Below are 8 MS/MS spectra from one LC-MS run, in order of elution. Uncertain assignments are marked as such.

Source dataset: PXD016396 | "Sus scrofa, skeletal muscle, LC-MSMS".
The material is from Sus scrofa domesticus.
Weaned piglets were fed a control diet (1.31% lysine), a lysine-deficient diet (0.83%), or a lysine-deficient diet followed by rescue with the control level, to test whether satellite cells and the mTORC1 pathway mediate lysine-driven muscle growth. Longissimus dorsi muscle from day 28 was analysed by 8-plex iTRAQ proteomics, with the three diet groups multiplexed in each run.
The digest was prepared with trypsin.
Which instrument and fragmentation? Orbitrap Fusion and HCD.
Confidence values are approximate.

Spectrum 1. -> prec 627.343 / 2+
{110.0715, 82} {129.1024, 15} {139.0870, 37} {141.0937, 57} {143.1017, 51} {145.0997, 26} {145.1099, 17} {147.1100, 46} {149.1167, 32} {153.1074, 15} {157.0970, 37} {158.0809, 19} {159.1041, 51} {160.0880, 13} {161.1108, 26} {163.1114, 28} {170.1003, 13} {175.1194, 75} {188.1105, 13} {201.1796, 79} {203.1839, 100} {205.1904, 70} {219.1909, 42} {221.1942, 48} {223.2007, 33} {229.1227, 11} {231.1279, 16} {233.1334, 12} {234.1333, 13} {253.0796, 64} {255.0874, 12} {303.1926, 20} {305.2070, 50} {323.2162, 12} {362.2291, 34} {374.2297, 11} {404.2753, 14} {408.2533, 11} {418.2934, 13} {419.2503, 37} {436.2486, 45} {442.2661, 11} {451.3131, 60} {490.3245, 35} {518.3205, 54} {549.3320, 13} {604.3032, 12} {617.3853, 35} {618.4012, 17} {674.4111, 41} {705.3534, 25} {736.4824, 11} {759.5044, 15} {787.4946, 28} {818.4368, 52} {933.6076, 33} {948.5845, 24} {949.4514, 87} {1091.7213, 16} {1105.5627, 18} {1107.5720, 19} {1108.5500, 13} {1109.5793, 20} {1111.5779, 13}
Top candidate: (itraq8)-MLTTQAER, 55%
Measured neutral mass: 1252.671 Da
Annotated peaks:
175.1194  y1
604.3032  y5
705.3534  y6
818.4368  y7
436.2486  b1
549.3320  b2
408.2533  a1

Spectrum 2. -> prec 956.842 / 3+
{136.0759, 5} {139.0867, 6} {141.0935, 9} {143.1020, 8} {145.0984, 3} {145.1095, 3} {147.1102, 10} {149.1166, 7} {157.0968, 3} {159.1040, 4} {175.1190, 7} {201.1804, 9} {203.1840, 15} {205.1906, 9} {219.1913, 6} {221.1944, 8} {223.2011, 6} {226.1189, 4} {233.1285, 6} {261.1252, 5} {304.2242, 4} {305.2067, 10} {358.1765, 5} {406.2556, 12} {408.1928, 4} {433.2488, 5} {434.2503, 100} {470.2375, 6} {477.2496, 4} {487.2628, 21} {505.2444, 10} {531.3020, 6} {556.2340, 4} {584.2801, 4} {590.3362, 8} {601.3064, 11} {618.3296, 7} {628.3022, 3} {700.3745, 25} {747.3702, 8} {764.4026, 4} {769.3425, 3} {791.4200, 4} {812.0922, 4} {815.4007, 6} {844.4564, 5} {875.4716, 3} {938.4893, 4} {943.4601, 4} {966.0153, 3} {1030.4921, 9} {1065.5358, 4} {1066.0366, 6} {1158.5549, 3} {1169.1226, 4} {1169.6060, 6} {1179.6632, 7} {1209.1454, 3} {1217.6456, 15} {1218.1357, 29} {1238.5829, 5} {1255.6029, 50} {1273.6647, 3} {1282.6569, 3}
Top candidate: (itraq8)-EPPYFLEK(itraq8)PQSQDVNPNTR picked at isotope +1, 99%
Measured neutral mass: 2867.504 Da (M+1 peak)
Annotated peaks:
175.1190  y1
487.2628  y4
601.3064  y5
700.3745  y6
815.4007  y7
943.4601  y8
1030.4921  y9
1158.5549  y10
1255.6029  y11
628.3022  y11^2
844.4564  y12^2
1217.6456  y18^2
812.0922  y18^3
791.4200  b4
938.4893  b5
470.2375  y4-17
584.2801  y5-17
1238.5829  y11-17
226.1189  internal PQ
233.1285  internal PY-28
261.1252  internal PY
358.1765  internal PPY
408.1928  internal PYF
505.2444  internal PPYF
556.2340  internal PQSQD
618.3296  internal PPYFL
747.3702  internal PPYFLE
136.0759  imm. Y

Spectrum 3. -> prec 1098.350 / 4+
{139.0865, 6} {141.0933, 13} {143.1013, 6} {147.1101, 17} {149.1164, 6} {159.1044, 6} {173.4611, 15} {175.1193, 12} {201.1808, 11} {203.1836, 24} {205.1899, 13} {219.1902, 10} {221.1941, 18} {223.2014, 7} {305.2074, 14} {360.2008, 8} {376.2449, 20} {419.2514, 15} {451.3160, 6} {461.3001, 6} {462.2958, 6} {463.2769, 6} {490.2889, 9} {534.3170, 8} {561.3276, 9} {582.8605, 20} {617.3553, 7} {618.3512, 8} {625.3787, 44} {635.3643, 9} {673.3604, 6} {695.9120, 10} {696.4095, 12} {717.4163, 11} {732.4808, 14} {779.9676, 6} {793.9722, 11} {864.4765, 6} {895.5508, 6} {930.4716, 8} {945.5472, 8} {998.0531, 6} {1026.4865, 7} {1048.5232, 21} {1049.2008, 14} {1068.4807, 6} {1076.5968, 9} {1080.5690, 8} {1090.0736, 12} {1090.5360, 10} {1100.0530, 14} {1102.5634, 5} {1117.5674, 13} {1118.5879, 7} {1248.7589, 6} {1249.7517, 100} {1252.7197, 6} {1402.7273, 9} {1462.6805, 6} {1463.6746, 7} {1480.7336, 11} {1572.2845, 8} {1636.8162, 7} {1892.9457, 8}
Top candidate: (itraq8)-ASATPK(itraq8)PEPVPVQK(itraq8)PTVTSVC(cam)AETAQELAEGQR picked at isotope +1, 80% / (itraq8)-ASATPK(itraq8)PEPVPVQ(deam)K(itraq8)PTVTSVC(cam)AETAQELAEGQR, 5%
Deamidation and a 13C precursor both add about 1 Da.
Measured neutral mass: 4389.371 Da (M+1 peak)
Annotated peaks for the leading candidate:
175.1193  y1
360.2008  y3
673.3604  y6
930.4716  y8
1102.5634  y10
1462.6805  y13
376.2449  b1
463.2769  b2
534.3170  b3
635.3643  b4
582.8605  b6^2
695.9120  b8^2
793.9722  b10^2
617.3553  b4-18
696.4095  b8^2+i
1463.6746  y13+i

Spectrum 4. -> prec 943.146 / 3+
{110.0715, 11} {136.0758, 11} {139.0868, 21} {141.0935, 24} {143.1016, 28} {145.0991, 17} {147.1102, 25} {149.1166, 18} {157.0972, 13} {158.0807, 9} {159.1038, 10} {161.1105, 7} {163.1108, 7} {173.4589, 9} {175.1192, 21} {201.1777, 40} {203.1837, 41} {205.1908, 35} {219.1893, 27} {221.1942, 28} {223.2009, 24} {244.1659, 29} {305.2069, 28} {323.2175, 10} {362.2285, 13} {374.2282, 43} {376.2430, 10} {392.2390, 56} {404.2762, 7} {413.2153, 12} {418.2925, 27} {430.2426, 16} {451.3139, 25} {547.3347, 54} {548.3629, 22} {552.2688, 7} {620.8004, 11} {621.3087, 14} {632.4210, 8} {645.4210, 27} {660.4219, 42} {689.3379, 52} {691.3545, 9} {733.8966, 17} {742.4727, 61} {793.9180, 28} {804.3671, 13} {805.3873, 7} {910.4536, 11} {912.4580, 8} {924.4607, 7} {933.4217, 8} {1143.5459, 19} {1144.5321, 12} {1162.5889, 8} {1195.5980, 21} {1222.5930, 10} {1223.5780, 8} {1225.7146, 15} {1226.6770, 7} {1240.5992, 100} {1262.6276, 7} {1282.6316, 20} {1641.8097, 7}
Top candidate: (itraq8)-SPWSNK(itraq8)YDPPLEDGAMPSAR picked at isotope +1, 90%
Measured neutral mass: 2826.416 Da (M+1 peak)
Annotated peaks:
175.1192  y1
430.2426  y4
689.3379  y7
804.3671  y8
933.4217  y9
1143.5459  y11
1240.5992  y12
620.8004  y12^2
392.2390  b1
793.9180  b8^2
413.2153  y4-17
1222.5930  y12-18
1223.5780  y12-17
1282.6316  b18-17^2
552.2688  internal PPLED
136.0758  imm. Y

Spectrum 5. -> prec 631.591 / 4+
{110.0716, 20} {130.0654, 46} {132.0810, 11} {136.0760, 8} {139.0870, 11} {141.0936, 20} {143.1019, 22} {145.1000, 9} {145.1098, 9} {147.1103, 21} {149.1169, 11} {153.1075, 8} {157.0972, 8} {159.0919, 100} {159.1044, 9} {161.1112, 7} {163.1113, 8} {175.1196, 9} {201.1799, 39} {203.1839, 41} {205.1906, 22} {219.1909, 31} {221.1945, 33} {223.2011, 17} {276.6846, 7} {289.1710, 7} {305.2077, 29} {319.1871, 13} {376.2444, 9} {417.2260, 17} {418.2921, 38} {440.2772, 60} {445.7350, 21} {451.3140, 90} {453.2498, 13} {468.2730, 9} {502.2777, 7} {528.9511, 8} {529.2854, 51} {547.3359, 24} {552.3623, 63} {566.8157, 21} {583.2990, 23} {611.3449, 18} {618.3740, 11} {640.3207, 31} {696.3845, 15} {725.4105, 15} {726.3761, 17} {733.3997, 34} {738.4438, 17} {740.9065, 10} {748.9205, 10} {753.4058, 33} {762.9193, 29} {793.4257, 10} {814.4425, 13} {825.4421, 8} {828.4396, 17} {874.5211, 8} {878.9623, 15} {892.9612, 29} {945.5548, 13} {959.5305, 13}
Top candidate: (itraq8)-LEADVSGRPPPTMEWTK(itraq8) picked at isotope +1, 99%
Measured neutral mass: 2522.335 Da (M+1 peak)
Annotated peaks:
451.3140  y1
552.3623  y2
276.6846  y2^2
738.4438  y3
418.2921  b1
547.3359  b2
618.3740  b3
733.3997  b4
566.8157  b8^2
762.9193  b12^2
828.4396  b13^2
892.9612  b14^2
793.4257  y11-18^2
159.0919  imm. W

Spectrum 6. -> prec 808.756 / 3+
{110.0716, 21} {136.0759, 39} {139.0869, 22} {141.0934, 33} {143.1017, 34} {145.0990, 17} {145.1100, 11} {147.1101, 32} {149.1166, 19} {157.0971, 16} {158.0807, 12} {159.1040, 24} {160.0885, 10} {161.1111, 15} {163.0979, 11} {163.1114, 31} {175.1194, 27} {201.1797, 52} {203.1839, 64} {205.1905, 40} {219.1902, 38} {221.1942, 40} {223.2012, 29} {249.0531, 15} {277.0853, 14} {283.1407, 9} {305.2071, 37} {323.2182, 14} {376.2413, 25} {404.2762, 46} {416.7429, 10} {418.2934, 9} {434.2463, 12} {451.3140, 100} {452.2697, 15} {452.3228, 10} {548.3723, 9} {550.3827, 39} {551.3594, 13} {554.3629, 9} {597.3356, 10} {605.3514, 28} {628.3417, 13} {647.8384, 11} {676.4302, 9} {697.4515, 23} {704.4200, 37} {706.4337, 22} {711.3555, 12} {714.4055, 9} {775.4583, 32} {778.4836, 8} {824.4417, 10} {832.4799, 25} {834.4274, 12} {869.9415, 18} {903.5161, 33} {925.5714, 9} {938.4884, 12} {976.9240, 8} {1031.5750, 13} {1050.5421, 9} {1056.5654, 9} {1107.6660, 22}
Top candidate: (itraq8)-VSNVAGAM(ox)EC(cam)SADLFVK(itraq8) picked at isotope +2, 99%
Measured neutral mass: 2423.246 Da (M+2 peak)
Annotated peaks:
451.3140  y1
550.3827  y2
697.4515  y3
925.5714  y5
404.2762  b1
605.3514  b3
704.4200  b4
775.4583  b5
832.4799  b6
903.5161  b7
1050.5421  b8
676.4302  a4

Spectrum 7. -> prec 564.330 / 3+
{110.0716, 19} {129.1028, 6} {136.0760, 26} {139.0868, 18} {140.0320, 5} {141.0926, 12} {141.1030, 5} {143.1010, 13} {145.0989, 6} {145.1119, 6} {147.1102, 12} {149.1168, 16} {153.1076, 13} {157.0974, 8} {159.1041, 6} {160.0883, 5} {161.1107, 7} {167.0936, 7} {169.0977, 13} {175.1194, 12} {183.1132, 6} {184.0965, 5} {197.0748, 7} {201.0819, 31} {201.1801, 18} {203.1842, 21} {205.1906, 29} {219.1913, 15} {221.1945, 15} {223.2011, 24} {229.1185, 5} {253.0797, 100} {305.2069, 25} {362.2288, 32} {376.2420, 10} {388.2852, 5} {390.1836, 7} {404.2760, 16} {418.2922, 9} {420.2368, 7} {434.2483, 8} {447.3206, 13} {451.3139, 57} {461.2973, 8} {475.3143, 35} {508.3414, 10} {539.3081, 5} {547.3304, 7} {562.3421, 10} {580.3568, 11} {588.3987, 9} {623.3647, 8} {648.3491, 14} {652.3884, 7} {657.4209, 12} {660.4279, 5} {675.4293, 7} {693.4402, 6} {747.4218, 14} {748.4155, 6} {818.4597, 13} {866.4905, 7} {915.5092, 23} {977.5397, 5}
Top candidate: (itraq8)-GILSTPAVSC(cam)IIR, 99%
Measured neutral mass: 1689.968 Da; Termini: one end was not made by the enzyme
Annotated peaks:
175.1194  y1
648.3491  y5
747.4218  y6
818.4597  y7
915.5092  y8
362.2288  b1
475.3143  b2
588.3987  b3
675.4293  b4
657.4209  b4-18
447.3206  a2

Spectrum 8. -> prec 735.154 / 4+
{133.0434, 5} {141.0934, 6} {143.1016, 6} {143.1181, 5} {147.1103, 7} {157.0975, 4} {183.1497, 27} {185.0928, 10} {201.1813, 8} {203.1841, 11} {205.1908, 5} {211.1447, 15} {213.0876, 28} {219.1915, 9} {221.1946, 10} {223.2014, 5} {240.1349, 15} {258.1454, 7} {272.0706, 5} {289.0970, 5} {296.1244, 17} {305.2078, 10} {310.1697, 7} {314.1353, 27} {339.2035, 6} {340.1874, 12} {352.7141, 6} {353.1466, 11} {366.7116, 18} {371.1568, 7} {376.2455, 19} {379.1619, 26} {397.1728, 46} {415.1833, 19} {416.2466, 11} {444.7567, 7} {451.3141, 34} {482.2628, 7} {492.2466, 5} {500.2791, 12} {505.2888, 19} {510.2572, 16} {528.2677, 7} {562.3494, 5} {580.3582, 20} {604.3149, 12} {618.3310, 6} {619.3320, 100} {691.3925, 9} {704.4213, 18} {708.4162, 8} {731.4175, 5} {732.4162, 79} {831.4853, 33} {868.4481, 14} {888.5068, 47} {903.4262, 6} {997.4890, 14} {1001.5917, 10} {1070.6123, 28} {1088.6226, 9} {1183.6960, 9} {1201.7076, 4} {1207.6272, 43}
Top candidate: (itraq8)-AENIVGLSLPDTTIPIEC(cam)QEK(itraq8) picked at isotope +2, 99%
Measured neutral mass: 2936.587 Da (M+2 peak)
Annotated peaks:
451.3141  y1
580.3582  y2
708.4162  y3
868.4481  y4
997.4890  y5
1207.6272  y7
604.3149  y7^2
376.2455  b1
505.2888  b2
619.3320  b3
732.4162  b4
831.4853  b5
888.5068  b6
1001.5917  b7
1088.6226  b8
1201.7076  b9
562.3494  y2-18
691.3925  y3-17
1070.6123  b8-18
1183.6960  b9-18
704.4213  a4
157.0975  internal VG
183.1497  internal LP-28
185.0928  internal PD-28
211.1447  internal LP
213.0876  internal PD
240.1349  internal GLS-18
258.1454  internal GLS
289.0970  internal C(cam)Q
296.1244  internal PDT-18
314.1353  internal PDT
340.1874  internal PIE
415.1833  internal PDTT
528.2677  internal PDTTI
133.0434  imm. C(cam)